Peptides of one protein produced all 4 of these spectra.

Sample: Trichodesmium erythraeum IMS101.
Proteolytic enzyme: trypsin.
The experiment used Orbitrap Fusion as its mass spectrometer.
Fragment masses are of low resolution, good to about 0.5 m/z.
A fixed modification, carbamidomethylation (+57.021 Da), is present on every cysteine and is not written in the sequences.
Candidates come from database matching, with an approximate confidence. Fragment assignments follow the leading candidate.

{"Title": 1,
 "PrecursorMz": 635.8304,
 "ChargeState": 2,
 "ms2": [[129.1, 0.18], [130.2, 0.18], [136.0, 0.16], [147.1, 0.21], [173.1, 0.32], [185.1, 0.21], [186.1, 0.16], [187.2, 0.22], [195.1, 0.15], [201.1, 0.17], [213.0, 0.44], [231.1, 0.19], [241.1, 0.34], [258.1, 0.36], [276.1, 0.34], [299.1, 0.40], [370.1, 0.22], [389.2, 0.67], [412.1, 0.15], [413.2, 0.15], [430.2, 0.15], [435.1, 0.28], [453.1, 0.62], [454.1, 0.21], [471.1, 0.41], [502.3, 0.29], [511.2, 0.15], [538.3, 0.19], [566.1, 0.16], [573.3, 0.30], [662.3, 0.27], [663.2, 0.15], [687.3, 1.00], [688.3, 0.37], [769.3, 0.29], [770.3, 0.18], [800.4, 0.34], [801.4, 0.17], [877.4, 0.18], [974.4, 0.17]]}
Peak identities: 129.1: y1-H2O+, 147.1: y1+, 213.0: a2+, 241.1: b2+, 258.1: y2-H2O+, 276.1: y2+, 370.1: b3+, 389.2: y3+, 453.1: b4-H2O+, 471.1: b4+, 502.3: y4+, 566.1: b5-H2O+, 573.3: y5+, 687.3: y6+, 688.3: y6+ isotope, 769.3: b7+, 770.3: b7+ isotope, 800.4: y7+, 801.4: y7+ isotope
Ranking:
  [Gln->pyro-Glu]-QEETINAILEK 99%

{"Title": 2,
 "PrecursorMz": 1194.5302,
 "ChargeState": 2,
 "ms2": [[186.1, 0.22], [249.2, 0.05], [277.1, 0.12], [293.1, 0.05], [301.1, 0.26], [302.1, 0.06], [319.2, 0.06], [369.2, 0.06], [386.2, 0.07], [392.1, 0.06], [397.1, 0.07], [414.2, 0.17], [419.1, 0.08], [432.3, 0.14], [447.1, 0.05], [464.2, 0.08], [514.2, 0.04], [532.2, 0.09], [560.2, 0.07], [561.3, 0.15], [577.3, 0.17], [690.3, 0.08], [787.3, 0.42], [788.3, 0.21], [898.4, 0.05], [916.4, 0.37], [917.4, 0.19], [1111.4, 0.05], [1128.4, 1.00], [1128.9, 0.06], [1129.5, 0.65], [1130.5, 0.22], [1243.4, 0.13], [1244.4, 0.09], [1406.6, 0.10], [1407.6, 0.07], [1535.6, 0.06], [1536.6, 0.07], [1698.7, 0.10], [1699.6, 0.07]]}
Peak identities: 186.1: b2+, 301.1: b3+ or y3-H2O+, 319.2: y3+, 386.2: a4+, 397.1: b4-NH3+, 414.2: b4+ or y4-H2O+, 432.3: y4+, 560.2: b5-NH3+, 561.3: y5+, 577.3: b5+, 787.3: y7+, 788.3: y7+ isotope, 898.4: y8-H2O+, 916.4: y8+, 917.4: y8+ isotope, 1111.4: y10-NH3+, 1128.4: y10+, 1243.4: y11+ or b10-NH3+, 1406.6: y12+, 1407.6: y12+ isotope, 1535.6: y13+, 1536.6: y13+ isotope, 1698.7: y14+ or b14+
Ranking:
  NADIYLYEYDPDEPEELGSR 99%

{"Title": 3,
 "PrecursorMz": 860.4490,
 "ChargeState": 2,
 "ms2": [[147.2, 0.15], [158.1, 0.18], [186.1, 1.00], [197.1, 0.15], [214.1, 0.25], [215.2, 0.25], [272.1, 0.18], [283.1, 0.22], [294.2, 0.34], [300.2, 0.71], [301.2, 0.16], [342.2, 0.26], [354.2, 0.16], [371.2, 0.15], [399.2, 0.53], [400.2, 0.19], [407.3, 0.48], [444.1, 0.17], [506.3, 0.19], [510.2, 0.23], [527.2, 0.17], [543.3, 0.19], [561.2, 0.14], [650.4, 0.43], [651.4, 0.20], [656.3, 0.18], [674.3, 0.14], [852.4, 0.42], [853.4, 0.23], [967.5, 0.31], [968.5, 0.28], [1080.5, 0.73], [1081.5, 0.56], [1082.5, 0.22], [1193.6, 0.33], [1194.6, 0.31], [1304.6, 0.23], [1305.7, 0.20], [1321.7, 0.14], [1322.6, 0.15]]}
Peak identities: 147.2: y1+, 158.1: a2+, 186.1: b2+, 272.1: a3+, 283.1: b3-NH3+, 294.2: y2+, 300.2: b3+, 371.2: a4+, 399.2: b4+, 400.2: b4+ isotope, 407.3: y3+, 506.3: y4+, 510.2: b5-NH3+, 527.2: b5+, 650.4: y6+, 651.4: y6+ isotope, 852.4: y8+, 853.4: y8+ isotope, 967.5: y9+, 1080.5: y10+, 1081.5: y10+ isotope, 1193.6: y11+, 1194.6: y11+ isotope, 1304.6: y12-NH3+, 1305.7: y12-NH3+ isotope, 1321.7: y12+, 1322.6: y12+ isotope
Ranking:
  NANVQILDSDGSVLFK 99%

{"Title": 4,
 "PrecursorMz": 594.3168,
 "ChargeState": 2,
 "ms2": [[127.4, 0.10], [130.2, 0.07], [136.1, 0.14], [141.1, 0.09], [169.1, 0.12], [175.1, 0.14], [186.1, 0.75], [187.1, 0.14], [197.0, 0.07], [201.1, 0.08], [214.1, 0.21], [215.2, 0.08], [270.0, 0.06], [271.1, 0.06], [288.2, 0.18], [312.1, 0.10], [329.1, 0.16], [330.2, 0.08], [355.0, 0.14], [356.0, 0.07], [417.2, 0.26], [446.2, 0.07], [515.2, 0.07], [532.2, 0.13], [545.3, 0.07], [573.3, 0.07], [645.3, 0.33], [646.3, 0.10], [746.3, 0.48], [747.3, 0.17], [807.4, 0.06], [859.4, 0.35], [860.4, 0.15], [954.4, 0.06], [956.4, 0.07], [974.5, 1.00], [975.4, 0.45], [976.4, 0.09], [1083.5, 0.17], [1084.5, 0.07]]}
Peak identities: 175.1: y1+, 186.1: a2+, 197.0: b2-NH3+, 214.1: b2+, 270.0: y2-H2O+, 288.2: y2+, 312.1: b3-NH3+, 329.1: b3+, 417.2: y3+, 532.2: y4+, 645.3: y5+, 646.3: y5+ isotope, 746.3: y6+, 747.3: y6+ isotope, 859.4: y7+, 860.4: y7+ isotope, 956.4: y8-H2O+, 974.5: y8+, 975.4: y8+ isotope
Ranking:
  NVDLTLDELR 99%

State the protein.
Peptidase-like (Tery_1892, Q114C6).

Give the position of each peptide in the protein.
NANVQILDSDGSVLFK (60-75), QEETINAILEK (200-210), NADIYLYEYDPDEPEELGSR (297-316), NVDLTLDELR (414-423).

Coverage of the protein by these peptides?
That is 57 of 863 residues, so 7%.